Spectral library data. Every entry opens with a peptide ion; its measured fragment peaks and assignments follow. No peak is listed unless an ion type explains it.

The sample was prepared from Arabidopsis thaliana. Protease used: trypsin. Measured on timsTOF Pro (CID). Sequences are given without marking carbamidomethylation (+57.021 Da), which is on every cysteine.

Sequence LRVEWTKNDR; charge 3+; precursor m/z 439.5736
(253.1700,136) [b2-NH3]
(270.1961,99) [b2]
(273.1194,156) [y2-NH3]
(290.1538,97) [y2]
(342.6939,120) [b5++]
(369.2601,256) [b3]
(387.1708,119) [y3-NH3]
(404.1952,1000) [y3]
(470.3144,234) [a4]
(498.3119,879) [b4]
(515.2542,141) [y4-NH3]
(532.2911,673) [y4]
(563.2861,94) [b9-NH3++]
(563.7915,95) [b9-NH3++ M+1]
(593.8157,300) [y9-NH3++]
(594.3211,396) [y9-NH3++ M+1]
(633.3373,892) [y5]
(656.3973,223) [a5]
(684.3866,543) [b5]
(767.4312,254) [b6-H2O]
(785.4461,146) [b6]
(819.4161,116) [y6]
P(correct): 99%